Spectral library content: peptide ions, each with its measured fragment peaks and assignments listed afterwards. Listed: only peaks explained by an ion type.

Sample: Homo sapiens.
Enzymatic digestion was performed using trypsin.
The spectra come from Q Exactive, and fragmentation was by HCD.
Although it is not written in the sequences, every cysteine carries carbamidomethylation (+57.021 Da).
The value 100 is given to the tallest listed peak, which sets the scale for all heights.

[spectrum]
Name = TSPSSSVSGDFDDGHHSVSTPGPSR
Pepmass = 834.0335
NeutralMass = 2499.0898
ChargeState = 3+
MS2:
(110.071,20) immonium H
(157.096,14) SP-CO internal
(161.091,12) a2
(167.080,7) SP-H2O internal
(175.118,8) y1
(185.091,17) SP internal
(189.086,10) b2
(254.113,11) SPS-H2O internal
(272.123,6) SPS internal
(359.153,5) SPSS internal
(496.249,6) y5-NH3
(513.275,21) y5
(609.796,5) y12++
(610.293,5) y12++ iso1
(614.323,4) y6
(667.311,5) y13++
(701.356,13) y7
(771.342,100) y23+++
(798.360,9) y15++
(800.429,8) y8
(828.037,11) p-H2O+++
(884.387,12) y17++
(887.454,22) y9
(919.387,4) y18-NH3++
(927.899,30) y18++
(977.431,10) y19++
(1020.950,10) y20++
(1024.511,18) y10
(1064.464,11) y21++
(1107.990,9) y22++
(1156.507,12) y23++
(1218.589,5) y12
Certainty: 0.99

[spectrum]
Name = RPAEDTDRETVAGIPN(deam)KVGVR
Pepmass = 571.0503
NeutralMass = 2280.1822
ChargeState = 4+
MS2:
(112.086,10) immonium R-NH3
(157.109,10) y1-H2O
(158.092,9) y1-NH3
(175.118,31) y1
(185.091,8) PN(deam)-CO internal
(213.086,15) PN(deam) internal
(244.128,9) N(deam)K internal
(331.207,26) y3
(341.181,11) PN(deam)K internal
(385.728,46) y7++
(430.275,37) y4
(558.370,34) y5
(566.547,8) p-H2O++++
(566.798,10) p-NH3++++
(569.263,19) b5
(586.265,10) b10++
(635.801,12) b11++
(671.323,11) b12++
(673.397,34) y6
(691.321,8) b13-NH3++
(699.831,100) b13++
(756.372,41) b14++
(770.449,51) y7
(862.411,8) b16++
Certainty: 0.99